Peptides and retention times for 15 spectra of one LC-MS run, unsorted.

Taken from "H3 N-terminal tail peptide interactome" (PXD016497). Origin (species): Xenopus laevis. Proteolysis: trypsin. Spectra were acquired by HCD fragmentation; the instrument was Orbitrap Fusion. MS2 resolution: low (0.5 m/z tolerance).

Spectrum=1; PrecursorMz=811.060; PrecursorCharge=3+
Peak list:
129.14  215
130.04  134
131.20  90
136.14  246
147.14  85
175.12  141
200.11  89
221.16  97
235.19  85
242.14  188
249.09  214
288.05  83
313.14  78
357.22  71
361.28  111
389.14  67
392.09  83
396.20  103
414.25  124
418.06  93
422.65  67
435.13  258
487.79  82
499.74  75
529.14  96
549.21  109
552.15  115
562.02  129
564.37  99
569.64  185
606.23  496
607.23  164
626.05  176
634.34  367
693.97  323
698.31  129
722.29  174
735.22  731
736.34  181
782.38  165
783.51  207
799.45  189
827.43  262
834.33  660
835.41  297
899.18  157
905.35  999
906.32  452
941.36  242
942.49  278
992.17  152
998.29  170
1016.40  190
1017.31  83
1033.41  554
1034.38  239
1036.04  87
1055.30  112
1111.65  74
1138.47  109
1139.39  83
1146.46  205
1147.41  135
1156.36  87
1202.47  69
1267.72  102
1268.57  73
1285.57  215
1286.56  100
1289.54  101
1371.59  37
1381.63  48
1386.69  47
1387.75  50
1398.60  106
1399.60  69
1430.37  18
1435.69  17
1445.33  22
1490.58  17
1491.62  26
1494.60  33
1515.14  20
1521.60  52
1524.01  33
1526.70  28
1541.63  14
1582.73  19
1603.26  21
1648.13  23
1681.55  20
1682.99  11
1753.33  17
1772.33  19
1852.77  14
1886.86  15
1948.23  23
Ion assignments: y1 +R (175.12), y3 +PY (435.13), y4 +N (549.21), y5 +G (606.23), y6 +E (735.22), y7 +V (834.33), y8 +A (905.35), y9 +Q (1033.41), y10 +L (1146.46), y14 (1490.58), b4 (529.14), b7 +ANI (827.43), b8 +N (941.36), b9 +G (998.29), b9++ (499.74), b10 +G (1055.30), b11 +T (1156.36), b12 +E (1285.57), b13 +L (1398.60), b14 +Q (1526.70), b15++ +A (799.45), y9-NH3 (1016.40), b3-H2O (396.20), b11-H2O (1138.47), b11-H2O++ (569.64), b12-H2O++ (634.34), b13-NH3 (1381.63), a2 (249.09), b7++ or b3 (414.25), y3-NH3 or y7++ (418.06), imm(Y) (136.14), y5 13C (607.23), y6 13C (736.34), y7 13C (835.41), y8 13C (906.32), y9-NH3 13C (1017.31), y9 13C (1034.38), b11-H2O 13C (1139.39), y10 13C (1147.41), b12 13C (1286.56), b13 13C (1399.60)
Peptide call: LYHDANINGGTELQAVEGNPYR
Confidence in the match: secure
Elution time: 47.5 minutes

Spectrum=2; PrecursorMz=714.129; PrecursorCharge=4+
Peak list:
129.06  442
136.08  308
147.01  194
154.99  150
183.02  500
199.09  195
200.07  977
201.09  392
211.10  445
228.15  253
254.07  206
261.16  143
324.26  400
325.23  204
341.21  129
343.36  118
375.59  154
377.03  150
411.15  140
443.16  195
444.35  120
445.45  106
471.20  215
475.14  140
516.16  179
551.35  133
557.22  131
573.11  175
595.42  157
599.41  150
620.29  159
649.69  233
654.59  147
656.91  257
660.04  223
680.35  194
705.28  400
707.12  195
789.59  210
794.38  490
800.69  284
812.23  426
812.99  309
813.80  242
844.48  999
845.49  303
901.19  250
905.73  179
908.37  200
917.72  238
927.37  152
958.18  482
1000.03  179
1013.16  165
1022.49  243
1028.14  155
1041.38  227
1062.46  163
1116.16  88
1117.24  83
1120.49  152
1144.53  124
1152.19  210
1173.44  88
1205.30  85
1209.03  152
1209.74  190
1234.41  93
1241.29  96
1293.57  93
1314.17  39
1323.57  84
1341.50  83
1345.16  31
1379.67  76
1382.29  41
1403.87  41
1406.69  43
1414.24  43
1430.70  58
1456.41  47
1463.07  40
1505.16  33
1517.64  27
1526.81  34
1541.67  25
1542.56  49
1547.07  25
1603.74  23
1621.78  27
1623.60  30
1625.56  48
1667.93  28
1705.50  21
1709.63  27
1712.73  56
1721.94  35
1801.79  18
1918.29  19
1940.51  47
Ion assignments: y1 +K (147.01), y6 (516.16), y15++ (794.38), y16++ +T (844.48), y17++ +I (901.19), y18++ +N (958.18), y19++ +Q (1022.49), y21++ +FL (1152.19), y22++ +I (1209.03), y24++ +PL (1314.17), b2 +NI (228.15), b5 +PLI (551.35), b21++ (1205.30), y1-H2O (129.06), y10-NH3 (1062.46), y19-H2O++ (1013.16), b2-NH3 (211.10), b6-H2O (680.35), b25-H2O++ (1345.16), a2 or y2-H2O (200.07), imm(Y) (136.08)
Peptide call: NIPLIFLQNITGFM[+15.9949]VGRDYEAGGIAK
Confidence in the match: secure
Elution time: 106.0 minutes

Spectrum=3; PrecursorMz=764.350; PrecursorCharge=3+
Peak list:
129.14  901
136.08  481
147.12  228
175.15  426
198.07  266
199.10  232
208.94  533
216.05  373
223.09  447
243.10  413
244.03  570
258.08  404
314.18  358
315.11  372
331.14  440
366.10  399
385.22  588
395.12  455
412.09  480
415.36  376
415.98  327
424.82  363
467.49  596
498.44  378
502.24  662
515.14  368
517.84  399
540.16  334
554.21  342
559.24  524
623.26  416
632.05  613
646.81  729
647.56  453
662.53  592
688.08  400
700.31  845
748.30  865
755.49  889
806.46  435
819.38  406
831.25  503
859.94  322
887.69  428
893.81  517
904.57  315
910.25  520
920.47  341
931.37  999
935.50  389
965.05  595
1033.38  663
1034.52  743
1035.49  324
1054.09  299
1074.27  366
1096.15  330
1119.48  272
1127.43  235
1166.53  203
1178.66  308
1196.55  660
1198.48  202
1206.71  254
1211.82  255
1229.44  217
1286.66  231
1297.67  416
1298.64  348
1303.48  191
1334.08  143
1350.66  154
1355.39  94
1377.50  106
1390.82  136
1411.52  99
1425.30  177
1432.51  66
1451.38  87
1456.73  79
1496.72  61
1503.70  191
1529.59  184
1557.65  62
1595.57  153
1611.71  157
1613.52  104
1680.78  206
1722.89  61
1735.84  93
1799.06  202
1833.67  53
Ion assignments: y1 +K (147.12), y6 (748.30), y7 +A (819.38), y9 +DV (1033.38), y10 +Y (1196.55), y11 +T (1297.67), y13 +AQ (1496.72), y14 +D (1611.71), y14++ (806.46), y15++ +Y (887.69), y16++ +S (931.37), b2 +QD (244.03), b3 +S (331.14), y1-H2O (129.14), b12-H2O (1355.39), b15-NH3 (1613.52), a2 (216.05), imm(Y) (136.08), y11 13C (1298.64)
Peptide call: QDSVSYDAQTYDVASKEQEK
Confidence in the match: secure
Elution time: 28.6 minutes

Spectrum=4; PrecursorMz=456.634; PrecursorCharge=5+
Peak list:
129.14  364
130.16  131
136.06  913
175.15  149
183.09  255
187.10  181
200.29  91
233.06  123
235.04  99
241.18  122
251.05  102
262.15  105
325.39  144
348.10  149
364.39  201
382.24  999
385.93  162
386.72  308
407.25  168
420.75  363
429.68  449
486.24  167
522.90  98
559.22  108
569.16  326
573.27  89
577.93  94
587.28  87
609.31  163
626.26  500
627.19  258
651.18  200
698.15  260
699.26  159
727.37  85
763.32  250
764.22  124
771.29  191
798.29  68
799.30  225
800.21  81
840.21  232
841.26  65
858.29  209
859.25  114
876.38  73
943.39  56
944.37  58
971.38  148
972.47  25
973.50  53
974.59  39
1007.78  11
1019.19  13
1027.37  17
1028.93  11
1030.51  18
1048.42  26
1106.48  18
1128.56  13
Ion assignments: y1 +R (175.15), y2 +S (262.15), y3++ +H (200.29), y5 +GL (569.16), y6 +G (626.26), y7 +H (763.32), y7++ (382.24), y8 +L (876.38), y9 +P (973.50), y10++ +A (522.90), y11++ +T (573.27), b6 (771.29), b7 +S (858.29), b7++ (429.68), b8 +I (971.38), b8++ (486.24), b7-H2O (840.21), a8 (943.39), b10-H2O++ or y6-NH3 (609.31), imm(Y) (136.06), y6 13C (627.19), y7 13C (764.22), b7 13C (859.25), b8 13C (972.47), y9 13C (974.59)
Peptide call: HRNTFDSIYTAPLHGGLHSR
Confidence in the match: secure
Elution time: 19.8 minutes

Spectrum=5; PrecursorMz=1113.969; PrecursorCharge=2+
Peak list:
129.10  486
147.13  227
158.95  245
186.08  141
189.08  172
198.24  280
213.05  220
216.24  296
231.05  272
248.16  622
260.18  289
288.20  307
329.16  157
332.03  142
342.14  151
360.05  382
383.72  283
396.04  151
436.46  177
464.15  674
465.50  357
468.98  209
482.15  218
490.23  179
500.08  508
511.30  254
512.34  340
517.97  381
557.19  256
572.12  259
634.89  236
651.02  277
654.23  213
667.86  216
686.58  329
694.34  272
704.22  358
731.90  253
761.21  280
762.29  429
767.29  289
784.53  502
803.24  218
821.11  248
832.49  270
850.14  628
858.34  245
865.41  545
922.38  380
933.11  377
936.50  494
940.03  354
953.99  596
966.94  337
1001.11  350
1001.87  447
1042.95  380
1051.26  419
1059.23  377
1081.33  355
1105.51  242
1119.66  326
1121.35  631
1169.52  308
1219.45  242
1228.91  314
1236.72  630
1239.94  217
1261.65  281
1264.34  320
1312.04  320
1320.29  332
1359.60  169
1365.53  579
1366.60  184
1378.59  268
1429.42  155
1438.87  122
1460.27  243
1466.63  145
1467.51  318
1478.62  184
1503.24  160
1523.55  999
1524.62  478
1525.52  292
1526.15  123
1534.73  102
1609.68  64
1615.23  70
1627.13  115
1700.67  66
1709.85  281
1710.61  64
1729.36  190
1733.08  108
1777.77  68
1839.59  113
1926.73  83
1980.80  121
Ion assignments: y1 +K (147.13), y2 +T (248.16), y4 +SE (464.15), y9 (1121.35), y11 +ED (1365.53), y12 +T (1466.63), y13 +G (1523.55), y13++ (762.29), b3 +SAT (260.18), b6 +EEW (704.22), b7 +G (761.21), y1-H2O (129.10), y2-NH3 (231.05), y7-H2O (803.24), y10-NH3 (1219.45), b5-H2O (500.08), a5 (490.23), y11 13C (1366.60), y13 13C (1524.62)
Peptide call: SATEEWGTEDWNEDLSETK
Confidence in the match: secure
Elution time: 63.7 minutes

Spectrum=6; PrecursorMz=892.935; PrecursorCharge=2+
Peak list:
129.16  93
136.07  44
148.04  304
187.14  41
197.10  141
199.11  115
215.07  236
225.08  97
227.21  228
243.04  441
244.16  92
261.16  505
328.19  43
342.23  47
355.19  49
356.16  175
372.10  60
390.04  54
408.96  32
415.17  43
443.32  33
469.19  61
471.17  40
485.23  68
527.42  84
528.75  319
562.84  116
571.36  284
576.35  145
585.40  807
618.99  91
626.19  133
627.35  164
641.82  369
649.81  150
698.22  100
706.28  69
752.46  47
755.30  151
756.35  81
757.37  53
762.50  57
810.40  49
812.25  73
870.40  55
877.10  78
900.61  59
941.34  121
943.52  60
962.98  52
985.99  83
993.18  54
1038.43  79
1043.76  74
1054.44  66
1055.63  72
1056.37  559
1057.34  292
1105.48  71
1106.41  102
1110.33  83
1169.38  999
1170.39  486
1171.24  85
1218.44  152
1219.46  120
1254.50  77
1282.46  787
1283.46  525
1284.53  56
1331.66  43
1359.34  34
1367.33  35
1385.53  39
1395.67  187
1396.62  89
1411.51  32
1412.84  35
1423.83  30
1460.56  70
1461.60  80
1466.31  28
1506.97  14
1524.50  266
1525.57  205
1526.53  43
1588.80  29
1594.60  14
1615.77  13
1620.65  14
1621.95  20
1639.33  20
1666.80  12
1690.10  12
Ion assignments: y1 +E (148.04), y2 +I (261.16), y3 +E (390.04), b5 (626.19), b6 +E (755.30), b7 +G (812.25), b8 +E (941.34), b8++ (471.17), b9 +D (1056.37), b9++ (528.75), b10 +L (1169.38), b10++ (585.40), b11 +L (1282.46), b11++ (641.82), b12 +L (1395.67), b12++ (698.22), y2-H2O (243.04), y3-H2O (372.10), b9-H2O (1038.43), b10-H2O++ (576.35), b6 13C (756.35), b9 13C (1057.34), b10 13C (1170.39), b11 13C (1283.46), b12 13C (1396.62)
Peptide call: LDM[+15.9949]HLEGEDLLLEIE
Confidence in the match: secure
Elution time: 106.4 minutes

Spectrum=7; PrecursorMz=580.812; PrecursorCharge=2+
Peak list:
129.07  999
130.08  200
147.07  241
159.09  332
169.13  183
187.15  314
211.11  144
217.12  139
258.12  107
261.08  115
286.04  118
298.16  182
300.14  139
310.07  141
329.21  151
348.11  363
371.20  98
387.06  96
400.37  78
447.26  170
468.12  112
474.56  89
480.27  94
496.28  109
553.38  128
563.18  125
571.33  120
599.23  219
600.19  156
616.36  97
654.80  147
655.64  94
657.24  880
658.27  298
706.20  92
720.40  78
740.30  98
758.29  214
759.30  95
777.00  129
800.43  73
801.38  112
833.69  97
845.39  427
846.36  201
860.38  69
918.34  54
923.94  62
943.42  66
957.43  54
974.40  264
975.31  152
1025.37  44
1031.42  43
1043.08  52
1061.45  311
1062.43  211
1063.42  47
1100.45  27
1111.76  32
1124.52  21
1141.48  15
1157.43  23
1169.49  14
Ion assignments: y1 +K (147.07), y3 +GG (261.08), y4 +S (348.11), y5 +V (447.26), y7 +PL (657.24), y7++ (329.21), y8 +T (758.29), y9 +S (845.39), y10 +E (974.40), y11 +S (1061.45), b2 +VS (187.15), y1-H2O (129.07), b2-H2O (169.13), b3-H2O (298.16), a2 (159.09), y7 13C (658.27), y8 13C (759.30), y9 13C (846.36), y10 13C (975.31), y11 13C (1062.43)
Peptide call: VSESTPLVSGGK
Confidence in the match: secure
Elution time: 14.8 minutes

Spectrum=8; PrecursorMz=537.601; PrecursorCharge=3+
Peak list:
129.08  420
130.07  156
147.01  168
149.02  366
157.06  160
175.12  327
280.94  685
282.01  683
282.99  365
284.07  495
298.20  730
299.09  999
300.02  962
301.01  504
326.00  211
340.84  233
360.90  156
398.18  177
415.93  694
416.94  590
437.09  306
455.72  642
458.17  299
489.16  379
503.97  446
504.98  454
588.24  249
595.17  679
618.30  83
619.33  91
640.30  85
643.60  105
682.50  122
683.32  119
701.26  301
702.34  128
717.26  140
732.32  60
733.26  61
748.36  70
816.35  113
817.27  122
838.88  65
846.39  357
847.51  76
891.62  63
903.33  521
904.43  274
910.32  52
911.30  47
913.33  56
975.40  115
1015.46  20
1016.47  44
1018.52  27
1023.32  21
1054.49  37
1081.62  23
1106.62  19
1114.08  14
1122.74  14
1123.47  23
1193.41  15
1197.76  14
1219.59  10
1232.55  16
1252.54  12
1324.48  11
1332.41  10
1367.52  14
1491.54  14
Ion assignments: y1 +R (175.12), y4 +NEA (489.16), y5 +V (588.24), y6 +L (701.26), y7 +D (816.35), y8 +S (903.33), y9 +I (1016.47), b4 (458.17), b5 +H (595.17), b5++ (298.20), b7++ +IS (398.18), b8 +D (910.32), b8++ (455.72), b9 +L (1023.32), y1-H2O (157.06), b3-NH3 (326.00), y6 13C (702.34), y8 13C (904.43)
Peptide call: ARDDHISDLVNEAR
Confidence in the match: secure
Elution time: 25.7 minutes

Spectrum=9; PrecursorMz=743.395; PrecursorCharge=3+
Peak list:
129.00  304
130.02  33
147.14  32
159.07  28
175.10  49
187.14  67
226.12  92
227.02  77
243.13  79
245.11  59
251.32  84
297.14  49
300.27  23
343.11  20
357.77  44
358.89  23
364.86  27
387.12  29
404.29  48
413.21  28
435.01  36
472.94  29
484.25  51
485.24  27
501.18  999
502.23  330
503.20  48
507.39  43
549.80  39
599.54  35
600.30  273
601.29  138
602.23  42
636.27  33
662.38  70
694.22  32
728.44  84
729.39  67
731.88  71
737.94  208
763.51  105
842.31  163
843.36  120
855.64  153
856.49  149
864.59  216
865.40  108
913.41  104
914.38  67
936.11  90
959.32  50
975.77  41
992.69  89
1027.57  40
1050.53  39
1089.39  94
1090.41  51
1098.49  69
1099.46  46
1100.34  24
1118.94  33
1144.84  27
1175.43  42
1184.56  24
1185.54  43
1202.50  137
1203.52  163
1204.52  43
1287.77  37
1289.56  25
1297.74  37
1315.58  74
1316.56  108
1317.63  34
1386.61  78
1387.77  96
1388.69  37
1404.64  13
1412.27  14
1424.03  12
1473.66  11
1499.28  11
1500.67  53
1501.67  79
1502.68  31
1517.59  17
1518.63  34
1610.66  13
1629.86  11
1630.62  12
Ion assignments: y1 +R (175.10), y4 +ASA (404.29), y5 +P (501.18), y5++ (251.32), y6 +V (600.30), y7 +K (728.44), y8 +N (842.31), y9 +A (913.41), y17++ (936.11), y18++ +L (992.69), b2 +ED (245.11), b9 (1089.39), b10 +L (1202.50), b11 +L (1315.58), b12 +A (1386.61), b13 +N (1500.67), b15++ +KV (864.59), b19++ (1027.57), y4-NH3 (387.12), y5-NH3 (484.25), b10-H2O (1184.56), b15-H2O++ (855.64), y5 13C (502.23), y6 13C (601.29), y9 13C (914.38), b9 13C (1090.41)
Peptide call: EDLTEVRDMLLANKVPASAR
Confidence in the match: secure
Elution time: 65.5 minutes

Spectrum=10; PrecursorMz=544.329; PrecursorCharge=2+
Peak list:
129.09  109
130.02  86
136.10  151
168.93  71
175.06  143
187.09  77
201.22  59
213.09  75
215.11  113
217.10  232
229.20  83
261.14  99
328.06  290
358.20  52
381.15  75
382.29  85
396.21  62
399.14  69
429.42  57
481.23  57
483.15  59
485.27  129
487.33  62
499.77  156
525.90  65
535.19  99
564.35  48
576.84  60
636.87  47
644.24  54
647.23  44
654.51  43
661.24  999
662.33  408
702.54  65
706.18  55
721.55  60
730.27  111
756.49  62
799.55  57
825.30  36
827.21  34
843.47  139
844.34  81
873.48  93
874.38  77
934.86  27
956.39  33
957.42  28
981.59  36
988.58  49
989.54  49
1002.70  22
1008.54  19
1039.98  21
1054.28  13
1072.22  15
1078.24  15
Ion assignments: y1 +R (175.06), y4 +YLL (564.35), y5 +P (661.24), y7 +LV (873.48), y8 +D (988.58), b2 +VD (215.11), b3 +L (328.06), y5-NH3 (644.24), a2 (187.09), precursor-H2O++ (535.19), imm(Y) (136.10), y5 13C (662.33)
Peptide call: VDLVPYLLR
Confidence in the match: secure
Elution time: 82.5 minutes

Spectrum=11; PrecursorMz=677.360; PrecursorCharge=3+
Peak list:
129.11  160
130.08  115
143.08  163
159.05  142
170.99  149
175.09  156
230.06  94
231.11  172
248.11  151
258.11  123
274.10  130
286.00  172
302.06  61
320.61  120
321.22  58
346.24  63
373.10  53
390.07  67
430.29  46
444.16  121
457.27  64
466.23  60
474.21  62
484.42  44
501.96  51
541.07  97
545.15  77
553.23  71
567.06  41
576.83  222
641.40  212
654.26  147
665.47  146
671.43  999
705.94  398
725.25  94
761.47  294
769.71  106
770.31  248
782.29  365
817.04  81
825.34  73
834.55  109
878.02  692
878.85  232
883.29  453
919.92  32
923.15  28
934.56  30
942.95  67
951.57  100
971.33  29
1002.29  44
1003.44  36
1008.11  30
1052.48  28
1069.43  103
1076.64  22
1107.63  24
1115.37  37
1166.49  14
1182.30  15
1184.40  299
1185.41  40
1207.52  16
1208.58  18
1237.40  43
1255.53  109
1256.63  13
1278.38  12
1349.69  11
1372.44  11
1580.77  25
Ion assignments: y1 +R (175.09), y3 +VR (430.29), y5++ +PI (320.61), y10++ (576.83), y11++ +E (641.40), y12++ +E (705.94), y13++ +Q (770.31), y14++ +E (834.55), y15++ +S (878.02), y16++ +F (951.57), b2-H2O (258.11), b3-NH3 (346.24), b4-H2O (474.21), b8-H2O++ (466.23), b9-H2O++ (501.96), a2 (248.11), precursor-H2O+++ (671.43)
Peptide call: QFSEQEEAALKEPIVRR
Confidence in the match: secure
Elution time: 30.8 minutes

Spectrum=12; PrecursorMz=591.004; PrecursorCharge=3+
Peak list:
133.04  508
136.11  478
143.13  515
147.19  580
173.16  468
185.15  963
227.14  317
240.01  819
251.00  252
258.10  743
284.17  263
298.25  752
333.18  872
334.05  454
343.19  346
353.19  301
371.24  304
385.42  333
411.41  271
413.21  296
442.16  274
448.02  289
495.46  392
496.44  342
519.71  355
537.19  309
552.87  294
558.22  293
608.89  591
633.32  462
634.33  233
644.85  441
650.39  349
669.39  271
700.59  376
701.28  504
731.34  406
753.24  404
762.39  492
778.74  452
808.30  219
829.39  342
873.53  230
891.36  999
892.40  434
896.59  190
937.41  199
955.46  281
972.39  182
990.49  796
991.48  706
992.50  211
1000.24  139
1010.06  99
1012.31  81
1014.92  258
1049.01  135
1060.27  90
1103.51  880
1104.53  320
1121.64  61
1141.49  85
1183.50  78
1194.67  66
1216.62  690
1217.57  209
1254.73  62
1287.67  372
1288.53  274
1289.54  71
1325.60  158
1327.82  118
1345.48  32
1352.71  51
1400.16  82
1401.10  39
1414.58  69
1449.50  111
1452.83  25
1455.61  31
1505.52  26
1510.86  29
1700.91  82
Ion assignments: y1 +K (147.19), y2 +W (333.18), y5 +GKD (633.32), y6 +E (762.39), y7 +E (891.36), y8 +V (990.49), y9 +L (1103.51), y10 +L (1216.62), y10++ (608.89), y11 +A (1287.67), y11++ (644.85), y12++ +I (701.28), y15++ +GSL (829.39), b3 +LGS (258.10), b4 +L (371.24), y4-H2O (558.22), b4-H2O (353.19), b7-H2O (650.39), a2 (143.13), y5 13C (634.33), y7 13C (892.40), y9 13C (1104.53), y10 13C (1217.57), y11 13C (1288.53)
Peptide call: LGSLIALLVEEGKDWK
Confidence in the match: secure
Elution time: 94.6 minutes

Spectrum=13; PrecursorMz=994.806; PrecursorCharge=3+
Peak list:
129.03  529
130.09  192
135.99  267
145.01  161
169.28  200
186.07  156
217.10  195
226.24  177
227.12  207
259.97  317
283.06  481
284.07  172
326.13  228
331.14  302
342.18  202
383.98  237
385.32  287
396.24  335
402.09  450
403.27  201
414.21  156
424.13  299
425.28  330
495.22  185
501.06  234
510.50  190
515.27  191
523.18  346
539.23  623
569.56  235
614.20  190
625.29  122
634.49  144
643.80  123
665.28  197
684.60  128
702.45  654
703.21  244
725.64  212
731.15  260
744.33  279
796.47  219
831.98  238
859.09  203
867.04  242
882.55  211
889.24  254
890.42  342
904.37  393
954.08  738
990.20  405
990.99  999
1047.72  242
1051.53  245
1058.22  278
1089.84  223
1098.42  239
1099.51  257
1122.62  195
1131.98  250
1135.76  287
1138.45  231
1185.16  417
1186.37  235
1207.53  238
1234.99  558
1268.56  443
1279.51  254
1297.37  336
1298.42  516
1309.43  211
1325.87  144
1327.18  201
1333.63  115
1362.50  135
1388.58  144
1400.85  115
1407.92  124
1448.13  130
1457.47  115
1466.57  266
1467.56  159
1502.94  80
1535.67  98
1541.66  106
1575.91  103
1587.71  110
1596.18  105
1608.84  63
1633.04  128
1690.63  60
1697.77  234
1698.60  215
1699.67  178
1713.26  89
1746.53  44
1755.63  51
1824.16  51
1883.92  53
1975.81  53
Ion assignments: y5 (539.23), y6 +Y (702.45), y8 +SD (904.37), y9 +F (1051.53), y10 +S (1138.45), y15 (1697.77), y18++ +PGK (990.20), y21++ +EM[+15.9949]I (1185.16), y22++ +V (1234.99), y25++ +AAI (1362.50), y27++ +GD (1448.13), b2 +SG (145.01), b3 +D (259.97), b4 +A (331.14), b5 +A (402.09), b6 +I (515.27), b7 +V (614.20), b9 +EM[+15.9949] (890.42), y4-H2O (424.13), b13-NH3 (1268.56), b22-H2O++ (1131.98), y11++ or b13-H2O++ (634.49), imm(Y) (135.99), y15 13C (1698.60)
Peptide call: SGDAAIVEM[+15.9949]IPGKPMCVESFSDYPPLGR
Confidence in the match: secure
Elution time: 84.6 minutes

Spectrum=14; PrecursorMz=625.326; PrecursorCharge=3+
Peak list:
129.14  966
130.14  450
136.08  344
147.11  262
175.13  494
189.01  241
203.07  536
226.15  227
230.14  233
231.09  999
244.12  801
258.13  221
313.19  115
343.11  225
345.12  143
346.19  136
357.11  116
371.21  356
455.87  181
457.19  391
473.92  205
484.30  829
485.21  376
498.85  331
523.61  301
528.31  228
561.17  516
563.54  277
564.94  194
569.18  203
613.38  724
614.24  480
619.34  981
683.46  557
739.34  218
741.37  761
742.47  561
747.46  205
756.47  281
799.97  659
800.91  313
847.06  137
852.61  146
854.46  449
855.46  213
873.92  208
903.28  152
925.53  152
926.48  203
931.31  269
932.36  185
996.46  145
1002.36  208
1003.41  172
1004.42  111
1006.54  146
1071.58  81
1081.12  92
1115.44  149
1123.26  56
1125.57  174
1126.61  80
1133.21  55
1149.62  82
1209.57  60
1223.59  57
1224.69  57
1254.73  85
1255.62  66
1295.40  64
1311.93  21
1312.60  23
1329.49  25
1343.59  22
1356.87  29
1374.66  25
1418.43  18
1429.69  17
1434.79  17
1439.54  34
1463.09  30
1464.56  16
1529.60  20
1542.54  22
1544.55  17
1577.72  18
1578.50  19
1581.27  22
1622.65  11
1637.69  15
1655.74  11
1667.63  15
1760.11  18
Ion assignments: y1 +R (175.13), y4 +PIV (484.30), y5 +E (613.38), y6 +K (741.37), y6++ (371.21), y7 +L (854.46), y8 +A (925.53), y9 +A (996.46), y9++ (498.85), y10 +E (1125.57), y10++ (563.54), y11 +E (1254.73), y13++ +EQ (756.47), y14++ +S (799.97), y15++ +F (873.92), y13-H2O++ (747.46), b2-H2O (258.13), b3-H2O (345.12), b8-H2O (931.31), b9-H2O (1002.36), b10-H2O (1115.44), precursor-H2O+++ (619.34), y7 13C (855.46), b8-H2O 13C (932.36), y10 13C (1126.61), y11 13C (1255.62)
Peptide call: QFSEQEEAALKEPIVR
Confidence in the match: secure
Elution time: 41.4 minutes

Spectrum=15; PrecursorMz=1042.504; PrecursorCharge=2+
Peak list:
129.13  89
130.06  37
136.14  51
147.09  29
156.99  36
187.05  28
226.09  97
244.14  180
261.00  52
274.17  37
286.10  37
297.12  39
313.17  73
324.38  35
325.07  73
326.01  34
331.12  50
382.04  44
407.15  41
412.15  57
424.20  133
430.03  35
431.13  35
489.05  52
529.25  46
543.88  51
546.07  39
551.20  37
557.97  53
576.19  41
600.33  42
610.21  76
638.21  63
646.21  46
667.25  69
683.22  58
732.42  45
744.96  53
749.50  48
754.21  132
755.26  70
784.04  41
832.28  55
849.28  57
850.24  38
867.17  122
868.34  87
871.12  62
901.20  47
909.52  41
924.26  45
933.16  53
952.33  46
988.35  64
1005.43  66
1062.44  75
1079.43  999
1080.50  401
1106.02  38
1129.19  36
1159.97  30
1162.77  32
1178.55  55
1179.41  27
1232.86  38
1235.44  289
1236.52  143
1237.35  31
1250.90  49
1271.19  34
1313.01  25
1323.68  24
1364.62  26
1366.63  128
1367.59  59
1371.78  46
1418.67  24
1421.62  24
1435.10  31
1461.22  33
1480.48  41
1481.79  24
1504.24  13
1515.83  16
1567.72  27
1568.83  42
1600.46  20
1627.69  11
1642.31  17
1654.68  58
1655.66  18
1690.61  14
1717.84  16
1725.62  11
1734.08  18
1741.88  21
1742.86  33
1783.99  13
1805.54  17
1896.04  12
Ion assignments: y1 +K (147.09), y2 +N (261.00), y3 +Y (424.20), y5 +SV (610.21), y6 +G (667.25), y7 +S (754.21), y8 +I (867.17), y10 +PD (1079.43), y11 +V (1178.55), y12 +G (1235.44), y13 +M (1366.63), y14 +N (1480.48), y15 +S (1567.72), y16 +S (1654.68), y17 +S (1741.88), b2 +GV (156.99), b3 +S (244.14), b5 +VS (430.03), b11 (1005.43), y3-NH3 (407.15), y10-NH3 (1062.44), b3-H2O (226.09), b4-H2O (325.07), b5-H2O (412.15), b9-NH3 (832.28), b11-NH3 (988.35), a6 (489.05), a7 (576.19), a2 or y1-H2O (129.13), imm(Y) (136.14), y7 13C (755.26), y8 13C (868.34), y10 13C (1080.50), y11 13C (1179.41), y12 13C (1236.52), y13 13C (1367.59), y16 13C (1655.66)
Peptide call: GVSVSSSNMGVPDISGSVYNK
Confidence in the match: secure
Elution time: 61.2 minutes